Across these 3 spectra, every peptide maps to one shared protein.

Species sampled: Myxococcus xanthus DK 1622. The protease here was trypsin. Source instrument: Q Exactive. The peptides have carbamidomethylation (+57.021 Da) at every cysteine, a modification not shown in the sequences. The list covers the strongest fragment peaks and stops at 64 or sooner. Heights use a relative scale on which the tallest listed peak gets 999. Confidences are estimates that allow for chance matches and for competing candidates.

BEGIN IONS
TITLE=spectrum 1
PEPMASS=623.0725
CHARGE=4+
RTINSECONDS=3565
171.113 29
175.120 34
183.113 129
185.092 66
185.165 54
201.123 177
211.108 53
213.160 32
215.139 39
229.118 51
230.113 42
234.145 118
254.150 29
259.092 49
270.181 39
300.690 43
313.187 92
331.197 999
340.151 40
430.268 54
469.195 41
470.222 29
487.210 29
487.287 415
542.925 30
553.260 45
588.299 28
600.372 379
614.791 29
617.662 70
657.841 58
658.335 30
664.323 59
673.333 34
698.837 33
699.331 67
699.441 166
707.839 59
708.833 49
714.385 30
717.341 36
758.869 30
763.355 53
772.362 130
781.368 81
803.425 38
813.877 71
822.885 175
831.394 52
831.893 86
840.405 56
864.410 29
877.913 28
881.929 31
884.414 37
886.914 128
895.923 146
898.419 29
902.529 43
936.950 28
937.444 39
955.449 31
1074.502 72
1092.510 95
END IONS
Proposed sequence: EVEEFLHAHPGVSETQVIGVPSK 0.99
Fragment assignments: 234.145 [y2] | 331.197 [y3] | 430.268 [y4] | 487.287 [y5] | 600.372 [y6] | 300.690 [y6^2] | 699.441 [y7] | 803.425 [y16^2] | 229.118 [b2] | 884.414 [b7] | 955.449 [b8] | 1092.510 [b9] | 673.333 [b12^2] | 781.368 [b14^2] | 831.893 [b15^2] | 895.923 [b16^2] | 313.187 [y3-H2O] | 211.108 [b2-H2O] | 340.151 [b3-H2O] | 469.195 [b4-H2O] | 937.444 [b8-H2O] | 1074.502 [b9-H2O] | 614.791 [b11-H2O^2] | 664.323 [b12-H2O^2] | 707.839 [b13-H2O^2] | 772.362 [b14-H2O^2] | 822.885 [b15-H2O^2] | 886.914 [b16-H2O^2] | 936.950 [b17-NH3^2] | 201.123 [a2] | 171.113 [internal IG] | 185.092 [internal PS] | 185.165 [internal VI-CO] | 213.160 [internal VI] | 230.113 [internal TQ] | 254.150 [internal PGV] | 259.092 [internal EE] | 270.181 [internal VIG] | 470.222 [internal PGVSE]

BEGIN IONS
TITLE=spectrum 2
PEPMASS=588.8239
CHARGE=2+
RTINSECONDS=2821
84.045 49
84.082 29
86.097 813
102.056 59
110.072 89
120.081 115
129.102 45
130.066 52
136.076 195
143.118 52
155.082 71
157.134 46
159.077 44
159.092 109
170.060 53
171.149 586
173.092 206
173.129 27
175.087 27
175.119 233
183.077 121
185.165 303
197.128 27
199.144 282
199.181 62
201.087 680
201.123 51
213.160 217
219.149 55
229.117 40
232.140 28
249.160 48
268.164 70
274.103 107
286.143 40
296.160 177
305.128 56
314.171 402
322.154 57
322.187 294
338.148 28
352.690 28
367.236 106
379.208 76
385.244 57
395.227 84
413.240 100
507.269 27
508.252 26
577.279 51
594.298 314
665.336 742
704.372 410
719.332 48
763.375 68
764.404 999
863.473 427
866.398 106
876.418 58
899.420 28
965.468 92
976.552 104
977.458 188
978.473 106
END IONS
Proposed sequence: EALVVASQGFR 0.99
Fragment assignments: 175.119 [y1] | 322.187 [y2] | 379.208 [y3] | 507.269 [y4] | 594.298 [y5] | 665.336 [y6] | 764.404 [y7] | 863.473 [y8] | 976.552 [y9] | 201.087 [b2] | 314.171 [b3] | 413.240 [b4] | 183.077 [b2-H2O] | 296.160 [b3-H2O] | 395.227 [b4-H2O] | 102.056 [a1] | 173.092 [a2] | 385.244 [a4] | 159.077 [internal AS] | 171.149 [internal VV-CO] | 185.165 [internal LV-CO] | 199.144 [internal VV] | 213.160 [internal LV] | 84.045 [imm. E-H2O] | 86.097 [imm. L/I] | 120.081 [imm. F]

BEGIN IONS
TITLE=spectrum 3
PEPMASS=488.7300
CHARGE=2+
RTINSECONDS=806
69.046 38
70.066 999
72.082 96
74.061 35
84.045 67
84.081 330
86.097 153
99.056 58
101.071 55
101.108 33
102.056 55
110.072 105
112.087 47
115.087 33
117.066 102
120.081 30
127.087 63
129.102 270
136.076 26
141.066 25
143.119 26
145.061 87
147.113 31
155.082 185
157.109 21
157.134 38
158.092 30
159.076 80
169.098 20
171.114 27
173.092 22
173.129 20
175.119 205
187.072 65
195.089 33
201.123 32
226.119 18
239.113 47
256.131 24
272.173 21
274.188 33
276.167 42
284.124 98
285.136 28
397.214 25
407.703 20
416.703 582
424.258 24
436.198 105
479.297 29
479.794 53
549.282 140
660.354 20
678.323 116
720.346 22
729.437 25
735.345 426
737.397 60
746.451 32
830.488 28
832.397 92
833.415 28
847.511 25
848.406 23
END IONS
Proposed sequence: GSPGELCTR 0.99
Fragment assignments: 175.119 [y1] | 276.167 [y2] | 436.198 [y3] | 549.282 [y4] | 678.323 [y5] | 735.345 [y6] | 832.397 [y7] | 416.703 [y7^2] | 145.061 [b2] | 157.109 [y1-H2O] | 158.092 [y1-NH3] | 117.066 [a2] | 127.087 [internal PG-CO] | 155.082 [internal PG] | 159.076 [internal GE-CO] | 187.072 [internal GE] | 284.124 [internal PGE] | 70.066 [imm. P] | 74.061 [imm. T] | 84.045 [imm. E-H2O] | 86.097 [imm. L/I] | 102.056 [imm. E] | 112.087 [imm. R-NH3]

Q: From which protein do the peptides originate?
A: AMP-binding enzyme (MXAN_1573, Q1DBZ8).

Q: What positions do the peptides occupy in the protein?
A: EALVVASQGFR (41-51), GSPGELCTR (384-392), EVEEFLHAHPGVSETQVIGVPSK (452-474).

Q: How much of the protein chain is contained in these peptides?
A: That is 43 of 552 residues, so 8%.